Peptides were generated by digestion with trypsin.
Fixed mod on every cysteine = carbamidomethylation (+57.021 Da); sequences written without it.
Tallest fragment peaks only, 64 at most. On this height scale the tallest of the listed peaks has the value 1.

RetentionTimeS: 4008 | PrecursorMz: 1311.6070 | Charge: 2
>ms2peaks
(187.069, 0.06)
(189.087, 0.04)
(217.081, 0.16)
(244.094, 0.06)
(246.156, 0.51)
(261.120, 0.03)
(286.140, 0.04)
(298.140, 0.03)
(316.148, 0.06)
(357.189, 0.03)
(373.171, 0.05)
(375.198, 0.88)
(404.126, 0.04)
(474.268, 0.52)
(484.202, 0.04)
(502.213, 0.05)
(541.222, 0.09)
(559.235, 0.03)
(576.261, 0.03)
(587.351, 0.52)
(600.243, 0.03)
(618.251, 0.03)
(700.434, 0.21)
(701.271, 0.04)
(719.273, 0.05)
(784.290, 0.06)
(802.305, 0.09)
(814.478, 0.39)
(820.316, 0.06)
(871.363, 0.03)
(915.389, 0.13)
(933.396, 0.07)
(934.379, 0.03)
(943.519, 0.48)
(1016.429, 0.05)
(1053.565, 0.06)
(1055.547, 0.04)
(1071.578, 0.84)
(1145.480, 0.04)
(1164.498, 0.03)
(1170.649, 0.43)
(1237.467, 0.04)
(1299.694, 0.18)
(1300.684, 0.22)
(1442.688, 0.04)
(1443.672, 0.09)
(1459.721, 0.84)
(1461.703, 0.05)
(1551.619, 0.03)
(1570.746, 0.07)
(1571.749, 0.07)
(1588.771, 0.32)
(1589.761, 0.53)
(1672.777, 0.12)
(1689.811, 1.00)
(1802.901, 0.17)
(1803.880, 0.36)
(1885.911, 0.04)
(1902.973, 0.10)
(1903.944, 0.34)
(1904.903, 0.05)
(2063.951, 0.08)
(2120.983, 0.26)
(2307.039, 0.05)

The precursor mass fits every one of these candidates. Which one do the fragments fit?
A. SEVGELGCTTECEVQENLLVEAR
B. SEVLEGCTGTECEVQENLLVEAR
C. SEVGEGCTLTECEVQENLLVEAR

Choose C, SEVGEGCTLTECEVQENLLVEAR. Series b and y, matched ions: 21 for A, 18 for B and 27 for C.

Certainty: 99%
Annotation:
- 187.07: int GE
- 189.09: a2+
- 217.08: b2+
- 244.09: int EN
- 246.16: y2+
- 286.14: int EVG
- 298.14: b3-H2O+
- 316.15: b3+
- 357.19: y3-H2O+
- 373.17: b4+
- 375.20: y3+
- 404.13: int GEGC
- 474.27: y4+
- 484.20: b5-H2O+
- 502.21: b5+
- 541.22: b6-H2O+
- 559.24: b6+
- 587.35: y5+
- 700.43: y6+
- 719.27: b7+
- 802.31: b8-H2O+
- 814.48: y7+
- 820.32: b8+
- 915.39: b9-H2O+
- 933.40: b9+
- 943.52: y8+
- 1016.43: b10-H2O+
- 1053.57: y9-H2O+
- 1071.58: y9+
- 1145.48: b11-H2O+
- 1170.65: y10+
- 1299.69: y11+
- 1442.69: y12-NH3+
- 1459.72: y12+
- 1551.62: b14+
- 1570.75: y13-H2O+
- 1571.75: y13-NH3+
- 1588.77: y13+
- 1589.76: y13+ 13C
- 1672.78: y14-NH3+
- 1689.81: y14+
- 1802.90: y15+
- 1885.91: y16-H2O+
- 1903.94: y16+
- 2063.95: y17+
- 2120.98: y18+
- 2307.04: y20+